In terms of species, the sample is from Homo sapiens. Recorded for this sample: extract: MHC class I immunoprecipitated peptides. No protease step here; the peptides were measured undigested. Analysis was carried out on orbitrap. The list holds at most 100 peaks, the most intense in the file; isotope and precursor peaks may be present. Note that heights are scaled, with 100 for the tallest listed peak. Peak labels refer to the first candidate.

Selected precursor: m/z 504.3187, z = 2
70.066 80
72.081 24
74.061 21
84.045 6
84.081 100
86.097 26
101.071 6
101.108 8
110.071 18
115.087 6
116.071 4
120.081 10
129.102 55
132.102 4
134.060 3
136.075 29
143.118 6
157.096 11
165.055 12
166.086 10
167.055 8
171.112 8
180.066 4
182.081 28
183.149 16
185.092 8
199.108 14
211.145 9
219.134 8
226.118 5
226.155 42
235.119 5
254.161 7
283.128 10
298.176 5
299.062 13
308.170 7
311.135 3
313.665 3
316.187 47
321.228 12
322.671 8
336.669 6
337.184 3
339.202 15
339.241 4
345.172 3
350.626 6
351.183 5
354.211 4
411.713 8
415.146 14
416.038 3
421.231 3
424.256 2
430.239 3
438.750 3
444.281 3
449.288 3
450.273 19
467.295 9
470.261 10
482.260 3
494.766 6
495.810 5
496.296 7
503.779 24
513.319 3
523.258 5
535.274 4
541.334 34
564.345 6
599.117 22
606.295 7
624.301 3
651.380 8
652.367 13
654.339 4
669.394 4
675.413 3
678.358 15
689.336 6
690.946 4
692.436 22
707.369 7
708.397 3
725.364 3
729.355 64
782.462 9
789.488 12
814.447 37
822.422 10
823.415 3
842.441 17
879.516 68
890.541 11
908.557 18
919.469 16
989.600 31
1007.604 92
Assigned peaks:
70.066 → immonium P
72.081 → immonium V
74.061 → immonium T
84.045 → immonium Q-NH3
84.081 → immonium K-NH3
86.097 → immonium L/I
101.071 → immonium Q
101.108 → a1
219.134 → y2
226.155 → b2
298.176 → y3-H2O
316.187 → y3
321.228 → b3-H2O
339.202 → internal PIQ
339.241 → b3
354.211 → internal QPK
424.256 → internal PKPT
444.281 → y4
449.288 → b4-H2O
450.273 → b4-NH3
467.295 → b4
495.810 → precursor-NH3(2+)
541.334 → y5
564.345 → b5
651.380 → y6-H2O
652.367 → y6-NH3
669.394 → y6
675.413 → b6-NH3
692.436 → b6
782.462 → y7
789.488 → b7
879.516 → y8
890.541 → b8
Interpretation: KPIQPKPTV (99%)
PTMs: none | Chemical formula: C47H82N12O12 | Theoretical neutral mass: 1006.6175 Da | Precursor mass error: +5.3 ppm | Share of listed intensity explained: 44% | Backbone bonds with an ion: 8 of 8 | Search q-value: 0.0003 | Source protein: Zinc finger protein 609 (ZNF609, O15014) | Location: 702-710 | Organism: Homo sapiens | Neutral mass: 1006.623 Da | Stretches of unproven order: none